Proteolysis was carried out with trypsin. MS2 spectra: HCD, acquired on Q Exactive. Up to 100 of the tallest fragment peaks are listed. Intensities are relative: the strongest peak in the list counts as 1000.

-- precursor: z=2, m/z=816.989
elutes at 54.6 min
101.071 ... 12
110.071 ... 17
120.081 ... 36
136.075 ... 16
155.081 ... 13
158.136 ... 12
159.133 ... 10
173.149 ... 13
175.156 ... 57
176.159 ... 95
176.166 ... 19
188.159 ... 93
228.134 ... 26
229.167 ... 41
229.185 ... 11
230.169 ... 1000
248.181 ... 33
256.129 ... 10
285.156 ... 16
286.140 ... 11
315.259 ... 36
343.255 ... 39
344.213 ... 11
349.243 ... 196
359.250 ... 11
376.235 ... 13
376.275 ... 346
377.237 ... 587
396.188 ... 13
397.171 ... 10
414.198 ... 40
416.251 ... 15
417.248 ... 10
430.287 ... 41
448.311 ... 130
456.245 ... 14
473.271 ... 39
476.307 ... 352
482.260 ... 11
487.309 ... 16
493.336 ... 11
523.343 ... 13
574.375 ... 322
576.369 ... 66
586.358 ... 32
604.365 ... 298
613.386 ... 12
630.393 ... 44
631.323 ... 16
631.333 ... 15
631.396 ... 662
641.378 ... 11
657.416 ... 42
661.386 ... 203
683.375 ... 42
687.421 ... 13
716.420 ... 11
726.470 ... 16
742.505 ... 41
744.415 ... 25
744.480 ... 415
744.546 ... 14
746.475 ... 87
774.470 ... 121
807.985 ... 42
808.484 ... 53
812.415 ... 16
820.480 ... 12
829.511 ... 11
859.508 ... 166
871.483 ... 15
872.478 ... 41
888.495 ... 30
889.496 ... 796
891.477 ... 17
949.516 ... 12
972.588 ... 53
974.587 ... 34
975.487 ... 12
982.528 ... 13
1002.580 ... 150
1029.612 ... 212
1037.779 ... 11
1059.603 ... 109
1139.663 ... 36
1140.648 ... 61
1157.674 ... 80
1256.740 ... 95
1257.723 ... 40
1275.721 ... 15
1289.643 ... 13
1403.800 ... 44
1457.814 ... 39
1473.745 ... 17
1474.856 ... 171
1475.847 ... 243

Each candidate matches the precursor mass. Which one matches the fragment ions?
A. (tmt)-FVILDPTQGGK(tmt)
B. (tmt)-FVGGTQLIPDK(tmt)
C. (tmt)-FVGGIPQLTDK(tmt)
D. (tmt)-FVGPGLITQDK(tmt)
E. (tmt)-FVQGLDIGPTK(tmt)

E, which is (tmt)-FVQGLDIGPTK(tmt). Matched b and y ions stand at 6 for A, 6 for B, 7 for C, 8 for D and 17 for E.

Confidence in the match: 0.99
Assignments: immonium Q at 101.071, immonium F at 120.081, internal-GP at 155.081, internal-VQ at 228.134, whole tag at 230.169, internal-GPT at 256.129, internal-VQG at 285.156, internal-GLD at 286.140, a1 at 349.243, y1-NH3 at 359.250, y1 at 376.275, b1 at 377.237, internal-QGLD at 414.198, a2 at 448.311, b2 at 476.307, y3 at 574.375, a3 at 576.369, b3-H2O at 586.358, b3 at 604.365, y4-H2O at 613.386, y4 at 631.396, b4 at 661.386, y5-H2O at 726.470, y5 at 744.480, a5 at 746.475, b5 at 774.470, p-H2O(2+) at 807.985, p-H2O(2+) isotope at 808.484, y6 at 859.508, b6-H2O at 871.483, b6-NH3 at 872.478, b6 at 889.496, y7 at 972.588, a7 at 974.587, b7 at 1002.580, y8 at 1029.612, b8 at 1059.603, y9-H2O at 1139.663, y9-NH3 at 1140.648, y9 at 1157.674, y10 at 1256.740